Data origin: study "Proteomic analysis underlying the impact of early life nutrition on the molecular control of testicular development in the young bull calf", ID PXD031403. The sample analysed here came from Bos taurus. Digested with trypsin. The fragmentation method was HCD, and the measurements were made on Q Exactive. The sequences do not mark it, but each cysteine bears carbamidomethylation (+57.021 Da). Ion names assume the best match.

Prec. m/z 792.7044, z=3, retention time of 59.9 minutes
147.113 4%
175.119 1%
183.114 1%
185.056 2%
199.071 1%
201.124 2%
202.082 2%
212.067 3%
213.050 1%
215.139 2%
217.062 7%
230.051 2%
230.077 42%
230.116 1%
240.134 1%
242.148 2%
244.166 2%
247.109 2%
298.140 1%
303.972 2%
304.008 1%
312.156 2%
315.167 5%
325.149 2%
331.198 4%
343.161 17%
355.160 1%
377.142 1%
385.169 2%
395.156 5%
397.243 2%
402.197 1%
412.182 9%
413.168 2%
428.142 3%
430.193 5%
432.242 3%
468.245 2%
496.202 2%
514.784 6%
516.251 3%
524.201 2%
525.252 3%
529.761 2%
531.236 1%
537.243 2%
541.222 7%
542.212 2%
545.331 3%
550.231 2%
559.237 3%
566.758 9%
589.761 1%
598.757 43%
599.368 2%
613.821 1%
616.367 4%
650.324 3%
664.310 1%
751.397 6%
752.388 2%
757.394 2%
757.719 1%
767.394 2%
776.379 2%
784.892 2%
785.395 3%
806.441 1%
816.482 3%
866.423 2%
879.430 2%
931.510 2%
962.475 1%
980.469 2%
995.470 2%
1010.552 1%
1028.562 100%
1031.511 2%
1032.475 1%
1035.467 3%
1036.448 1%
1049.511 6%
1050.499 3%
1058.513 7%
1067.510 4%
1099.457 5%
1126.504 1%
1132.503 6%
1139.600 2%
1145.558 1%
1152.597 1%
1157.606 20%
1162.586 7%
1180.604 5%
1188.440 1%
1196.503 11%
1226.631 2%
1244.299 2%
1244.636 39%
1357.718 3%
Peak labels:
m/z 175.119: y1 +R
m/z 1099.457: y8
m/z 550.231: y8^2
m/z 1196.503: y9 +P
m/z 598.757: y9^2
m/z 537.243: b5
m/z 650.324: b6 +I
m/z 879.430: b8 +TQ
m/z 980.469: b9 +T
m/z 1067.510: b10 +S
m/z 1180.604: b11 +L
m/z 541.222: y8-H2O^2
m/z 1132.503: y9-CH4SO
m/z 566.758: y9-CH4SO^2
m/z 962.475: b9-H2O
m/z 1049.511: b10-H2O
m/z 525.252: b10-H2O^2
m/z 1162.586: b11-H2O
m/z 1036.448: b18-NH3^2
m/z 201.124: a2
m/z 1152.597: a11
Suggested sequence: LDGNHITQTSLPPDM[Oxidation]YECLR 0.90
Mods: oxidation on M15 | Molecular formula: C100H158N28O35S2 | Intensity explained: 24% | Bonds covered: 8 of 19 | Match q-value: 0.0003 | Protein match: Lumican (LUM, Q05443) | Order not fixed by the main ion series: L1-H5, T7-Q8, P13-L19